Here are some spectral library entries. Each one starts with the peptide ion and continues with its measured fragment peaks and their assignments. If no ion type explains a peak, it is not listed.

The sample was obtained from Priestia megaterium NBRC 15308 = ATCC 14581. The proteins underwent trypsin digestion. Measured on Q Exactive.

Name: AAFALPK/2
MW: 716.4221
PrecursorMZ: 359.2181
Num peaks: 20
70.066 12 imm(P)
84.081 9 imm(K-NH3)
86.097 11 imm(L/I)
101.108 2 imm(K)
115.087 100 a2
120.081 79 imm(F)
129.102 14 y1-H2O
130.086 4 y1-NH3
143.081 36 b2
147.113 10 y1
183.149 2 internal LP-CO
191.118 16 internal AF-CO
211.143 2 internal LP
219.113 10 internal AF
226.155 11 y2-H2O
244.165 39 y2
290.149 3 b3
357.249 6 y3
428.286 7 y4
575.354 2 y5
P(correct): 99%